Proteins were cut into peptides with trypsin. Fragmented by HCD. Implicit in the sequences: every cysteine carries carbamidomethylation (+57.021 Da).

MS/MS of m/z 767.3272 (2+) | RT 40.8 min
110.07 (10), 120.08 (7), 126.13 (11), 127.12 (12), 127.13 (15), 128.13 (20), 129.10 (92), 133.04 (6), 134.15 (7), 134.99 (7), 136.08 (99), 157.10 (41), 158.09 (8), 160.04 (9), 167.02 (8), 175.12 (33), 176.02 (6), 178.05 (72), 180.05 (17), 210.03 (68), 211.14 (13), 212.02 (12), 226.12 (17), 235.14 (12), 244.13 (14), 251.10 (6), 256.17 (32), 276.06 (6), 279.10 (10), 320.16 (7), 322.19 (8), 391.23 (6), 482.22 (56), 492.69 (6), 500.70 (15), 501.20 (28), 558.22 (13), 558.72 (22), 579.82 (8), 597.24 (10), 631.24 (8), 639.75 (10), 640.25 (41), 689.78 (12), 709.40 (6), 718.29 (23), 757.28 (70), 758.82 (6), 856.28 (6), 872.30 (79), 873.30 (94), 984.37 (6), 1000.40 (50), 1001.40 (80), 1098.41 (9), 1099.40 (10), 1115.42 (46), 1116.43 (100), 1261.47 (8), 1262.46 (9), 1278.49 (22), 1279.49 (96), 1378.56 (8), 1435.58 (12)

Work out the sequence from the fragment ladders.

Precursor neutral mass is 1532.640 Da (m/z 767.3272, charge state 2+).

y-ion series, C-terminus onward, starting at 19.018 (water plus a proton):
y1 175.12: +156.10 = R
y2 322.19: +147.07 = F
y3 482.22: +160.03 = C(+57.02)
y4 597.24: +115.02 = D
y5 757.28: +160.04 = C(+57.02)
y6 872.30: +115.02 = D
y7 1000.40: +128.10 = K
y8 1115.42: +115.02 = D
y9 1278.49: +163.07 = Y
Beyond the last y ion, up to the whole peptide (MH+): 255.16 = a gap that may be R + V (this step gives no order)

b series read N-terminus first; origin at a proton (1.007):
b 157.10: +156.09 = a gap that may be R, or G + V (this step gives no order)
b 256.17: +99.07 = V

Putting the steps together: {156.09}VYDKDCDCFR. This is not a full sequence.

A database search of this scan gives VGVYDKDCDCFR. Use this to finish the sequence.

156.09 = VG (calculated 156.090)
Whole peptide: calculated 1532.639 Da, measured 1532.640.

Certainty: 0.99
Fragment annotation:
175.12: y1
322.19: y2
482.22: y3
597.24: y4
757.28: y5
872.30: y6
1000.40: y7
500.70: y7++
1115.42: y8
558.22: y8++
1278.49: y9
639.75: y9++
157.10: b2
256.17: b3
158.09: y1-NH3
1261.47: y9-NH3
129.10: a2
758.82: parent-NH3++
244.13: int DK
251.10: int YD-CO
276.06: int DC
279.10: int YD
320.16: int GVY
120.08: immonium F
133.04: immonium C(cam)
136.08: immonium Y
1262.46: y9-NH3 iso1